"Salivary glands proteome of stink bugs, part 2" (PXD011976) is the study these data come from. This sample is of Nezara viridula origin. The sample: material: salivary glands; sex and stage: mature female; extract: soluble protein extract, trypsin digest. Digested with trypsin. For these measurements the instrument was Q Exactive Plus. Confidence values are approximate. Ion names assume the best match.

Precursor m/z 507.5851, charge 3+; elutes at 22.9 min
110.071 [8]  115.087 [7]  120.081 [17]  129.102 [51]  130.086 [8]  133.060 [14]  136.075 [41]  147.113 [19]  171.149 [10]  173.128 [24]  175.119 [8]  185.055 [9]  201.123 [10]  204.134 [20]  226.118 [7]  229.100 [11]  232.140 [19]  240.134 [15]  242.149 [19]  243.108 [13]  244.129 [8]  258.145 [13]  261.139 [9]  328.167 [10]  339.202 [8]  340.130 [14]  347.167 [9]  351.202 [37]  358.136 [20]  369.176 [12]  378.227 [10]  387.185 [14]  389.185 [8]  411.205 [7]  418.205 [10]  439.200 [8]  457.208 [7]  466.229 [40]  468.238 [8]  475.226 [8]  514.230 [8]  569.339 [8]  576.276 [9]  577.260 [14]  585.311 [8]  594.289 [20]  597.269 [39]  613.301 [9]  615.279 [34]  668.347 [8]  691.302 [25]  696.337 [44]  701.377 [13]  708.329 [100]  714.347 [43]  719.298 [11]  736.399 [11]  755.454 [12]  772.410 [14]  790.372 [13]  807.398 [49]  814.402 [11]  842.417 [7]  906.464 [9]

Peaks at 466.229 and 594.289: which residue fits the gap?
With a residue mass of 128.059, glutamine (Q) matches the gap of 128.060.

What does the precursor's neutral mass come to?
Neutral mass = 3 × (m/z − 1.00728) = 1519.733 Da.

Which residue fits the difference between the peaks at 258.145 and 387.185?
The residue matching the gap of 129.040 is glutamate (E), residue mass 129.043.

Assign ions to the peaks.
147.113 = y1 +K; 204.134 = y2 +G; 351.202 = y3 +F; 466.229 = y4 +D; 594.289 = y5 +Q; 708.329 = y6 +N; 807.398 = y7 +V; 906.464 = y8 +V; 258.145 = b2 +EK; 387.185 = b3 +E; 615.279 = b5 +PM; 714.347 = b6 +V; 129.102 = y1-H2O; 130.086 = y1-NH3; 576.276 = y5-H2O; 577.260 = y5-NH3; 691.302 = y6-NH3; 790.372 = y7-NH3; 240.134 = b2-H2O; 369.176 = b3-H2O; 597.269 = b5-H2O; 696.337 = b6-H2O; 229.100 = internal PM; 243.108 = internal NQ; 328.167 = internal PMV; 358.136 = internal NQD; 457.208 = internal EPMV; 120.081 = immonium F

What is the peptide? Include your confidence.
EKEPMVVNQDFGK (0.99)

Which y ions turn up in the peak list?
y1, y2, y3, y4, y5, y6, y7 and y8.

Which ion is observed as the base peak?
The ion y6 gives the peak at m/z 708.329; it corresponds to the last 6 residues (NQDFGK), charge 1+.